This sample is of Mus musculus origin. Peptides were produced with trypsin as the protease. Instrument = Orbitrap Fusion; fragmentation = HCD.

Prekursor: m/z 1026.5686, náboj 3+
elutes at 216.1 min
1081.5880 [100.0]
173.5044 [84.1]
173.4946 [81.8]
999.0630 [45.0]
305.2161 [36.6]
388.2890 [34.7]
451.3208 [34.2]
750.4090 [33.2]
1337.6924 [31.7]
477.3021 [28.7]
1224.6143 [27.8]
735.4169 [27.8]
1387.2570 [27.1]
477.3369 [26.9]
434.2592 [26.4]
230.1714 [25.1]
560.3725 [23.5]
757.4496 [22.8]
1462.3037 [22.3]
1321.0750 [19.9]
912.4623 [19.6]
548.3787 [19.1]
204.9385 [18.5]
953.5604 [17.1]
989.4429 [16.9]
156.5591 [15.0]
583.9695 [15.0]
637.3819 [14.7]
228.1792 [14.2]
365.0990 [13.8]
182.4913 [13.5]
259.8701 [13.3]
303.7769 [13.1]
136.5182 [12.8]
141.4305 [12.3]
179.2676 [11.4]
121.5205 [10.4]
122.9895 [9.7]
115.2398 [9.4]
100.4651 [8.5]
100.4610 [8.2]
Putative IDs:
- (+304.21)-ELSTLC(+57.02)SELQVK(+304.21)PFQEEK(+304.21) 90%
Formula: C118[13C]21H228N26[15N]6O42S; Theoretical neutral mass: 3076.6936 Da; Share of listed intensity explained: 34%; Bond coverage: 7 of 17; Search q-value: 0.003; Source protein: Protein regulator of cytokinesis 1 (Prc1, Q99K43); Taxon: Mus musculus
Fragment matches: 305.2161 = cleaved tag, 434.2592 = b1, 451.3208 = y1, 735.4169 = b4, 757.4496 = y7^2, 999.0630 = b12^2, 1081.5880 = y6, 1224.6143 = b8, 1337.6924 = b9